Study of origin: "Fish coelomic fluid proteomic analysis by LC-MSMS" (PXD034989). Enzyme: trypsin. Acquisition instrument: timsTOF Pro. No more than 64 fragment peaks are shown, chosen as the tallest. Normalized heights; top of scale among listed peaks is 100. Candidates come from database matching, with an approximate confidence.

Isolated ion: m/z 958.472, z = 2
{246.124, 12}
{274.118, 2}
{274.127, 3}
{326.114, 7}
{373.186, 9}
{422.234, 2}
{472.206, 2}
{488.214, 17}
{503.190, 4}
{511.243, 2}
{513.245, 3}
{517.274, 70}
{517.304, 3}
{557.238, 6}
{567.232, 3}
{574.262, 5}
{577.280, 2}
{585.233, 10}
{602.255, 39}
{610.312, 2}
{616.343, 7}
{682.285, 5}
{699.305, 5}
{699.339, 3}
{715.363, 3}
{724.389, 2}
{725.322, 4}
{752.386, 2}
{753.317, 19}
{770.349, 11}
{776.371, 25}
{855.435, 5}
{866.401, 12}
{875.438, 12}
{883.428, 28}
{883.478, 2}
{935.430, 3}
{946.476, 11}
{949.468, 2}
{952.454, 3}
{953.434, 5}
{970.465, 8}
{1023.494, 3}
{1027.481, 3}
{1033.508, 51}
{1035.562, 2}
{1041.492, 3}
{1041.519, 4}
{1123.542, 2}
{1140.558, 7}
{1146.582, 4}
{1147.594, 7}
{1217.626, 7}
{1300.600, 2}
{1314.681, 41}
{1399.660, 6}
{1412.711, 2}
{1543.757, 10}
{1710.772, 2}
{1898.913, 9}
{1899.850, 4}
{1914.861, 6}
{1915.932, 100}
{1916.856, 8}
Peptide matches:
1) C[+57.0215]LVDNPAISAVC[+57.0215]VPWSK: 0.99
Elemental formula: C84H134N22O25S2; Residues the ladder does not order: C1-L2, P14-K17
What each peak is: y4 = 517.274 | y5 = 616.343 | y6 = 776.371 | y7 = 875.438 | y8 = 946.476 | y9 = 1033.508 | y10 = 1146.582 | y11 = 1217.626 | y12 = 1314.681 | y14 = 1543.757 | b2 = 274.118 | b3 = 373.186 | b4 = 488.214 | b5 = 602.255 | b6 = 699.305 | b7 = 770.349 | b8 = 883.428 | b9 = 970.465 | b10 = 1041.492 | b11 = 1140.558 | b12 = 1300.600 | b13 = 1399.660 | b5-NH3 = 585.233 | b6-NH3 = 682.285 | b7-NH3 = 753.317 | b8-NH3 = 866.401 | b9-H2O = 952.454 | b9-NH3 = 953.434 | b10-H2O = 1023.494 | b11-NH3 = 1123.542 | a2 = 246.124 | a5 = 574.262 | a8 = 855.435 | parent-H2O++ = 949.468 | parent = 1915.932